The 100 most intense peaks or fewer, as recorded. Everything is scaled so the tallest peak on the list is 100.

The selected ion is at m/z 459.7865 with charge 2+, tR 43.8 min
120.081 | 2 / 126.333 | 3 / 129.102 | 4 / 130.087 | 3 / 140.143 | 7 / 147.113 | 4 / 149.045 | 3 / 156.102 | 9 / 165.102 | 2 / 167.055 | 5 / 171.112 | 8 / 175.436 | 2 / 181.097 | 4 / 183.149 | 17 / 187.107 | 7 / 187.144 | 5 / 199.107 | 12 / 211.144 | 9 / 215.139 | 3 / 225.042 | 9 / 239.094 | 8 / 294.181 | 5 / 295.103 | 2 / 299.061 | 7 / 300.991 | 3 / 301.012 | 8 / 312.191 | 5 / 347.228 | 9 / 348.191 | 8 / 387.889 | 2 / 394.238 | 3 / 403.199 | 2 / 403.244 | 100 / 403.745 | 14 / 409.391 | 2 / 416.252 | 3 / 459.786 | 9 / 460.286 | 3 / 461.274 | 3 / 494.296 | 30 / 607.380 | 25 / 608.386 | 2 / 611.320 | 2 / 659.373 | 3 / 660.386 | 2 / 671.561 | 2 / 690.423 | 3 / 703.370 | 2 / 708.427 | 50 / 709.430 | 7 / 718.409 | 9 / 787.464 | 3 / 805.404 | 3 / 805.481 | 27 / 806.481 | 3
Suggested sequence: LPTIFK(lac)K
Confidence: moderate
Precursor neutral mass: 917.558 Da
Identified fragments: y(6)^2 = 403.244 | y(5) = 708.427 | y(3) = 494.296 | y(6) = 805.481 | y(4) = 607.380 | a(2) = 183.149 | y(6)^2 isotope = 403.745 | internal PT = 199.107 | prec^2 = 459.786 | b(2) = 211.144 | y(2) = 347.228 | internal PT-CO = 171.112 | internal FK(lac) = 348.191 | y(5) isotope = 709.430 | internal TI-CO = 187.144 | b(3) = 312.191 | b(3)-H2O = 294.181 | y(1) = 147.113 | internal PT-H2O = 181.097 | y(1)-H2O = 129.102 | prec^2 isotope = 460.286 | y(6) isotope = 806.481 | internal IFK(lac) = 461.274 | internal TI = 215.139 | y(1)-NH3 = 130.087 | internal PTIFK(lac) = 659.373 | y(5)-H2O = 690.423 | y(6)-H2O^2 = 394.238 | y(6)-H2O = 787.464 | Imm-F = 120.081 | y(4) isotope = 608.386

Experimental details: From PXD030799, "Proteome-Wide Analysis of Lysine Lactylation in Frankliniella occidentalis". The sample was prepared from Frankliniella sp. BIOUG14947-G11. Whole thrips ground in liquid nitrogen, urea lysis, TCA precipitation, trypsin digestion, anti-L-lactyllysine antibody immunoaffinity enrichment; nanoLC reversed-phase C18, 60 min gradient, Orbitrap data-dependent MS/MS (HCD). Recorded for this sample: material: whole insect; extract: anti-lactyllysine immunoaffinity enrichment. Digestion protease: trypsin. The measurements used Q Exactive HF as the mass spectrometer and HCD for fragmentation.